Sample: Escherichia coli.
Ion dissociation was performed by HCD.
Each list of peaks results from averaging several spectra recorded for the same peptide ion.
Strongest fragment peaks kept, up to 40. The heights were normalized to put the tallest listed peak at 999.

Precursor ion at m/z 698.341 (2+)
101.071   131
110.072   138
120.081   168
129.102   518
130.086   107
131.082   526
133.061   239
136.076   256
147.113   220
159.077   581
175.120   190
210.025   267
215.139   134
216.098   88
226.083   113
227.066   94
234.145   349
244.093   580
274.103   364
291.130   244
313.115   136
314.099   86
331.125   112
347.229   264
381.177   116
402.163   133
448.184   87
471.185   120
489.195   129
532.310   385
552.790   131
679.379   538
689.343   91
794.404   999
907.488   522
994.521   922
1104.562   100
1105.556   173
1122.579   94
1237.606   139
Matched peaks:
147.113  y1 +K
234.145  y2 +S
347.229  y3 +L
532.310  y5 +GQ
679.379  y6 +F
794.404  y7 +D
907.488  y8 +I
994.521  y9 +S
1122.579  y10 +Q
1237.606  y11 +D
159.077  b2 +SA
274.103  b3 +D
402.163  b4 +Q
489.195  b5 +S
129.102  y1-H2O
130.086  y1-NH3
1104.562  y10-H2O
1105.556  y10-NH3
552.790  y10-H2O^2+
471.185  b5-H2O
131.082  a2
689.343  parent-H2O^2+
216.098  internal QS
244.093  internal DQ
313.115  internal DQS-H2O
331.125  internal DQS
448.184  internal DFGQ
101.071  immonium Q
120.081  immonium F
Proposed peptide: SADQSIDFGQLSK
Probability correct: 99%
Runners-up: -
Formula: C59H94N16O23 | Bond coverage: 10 of 12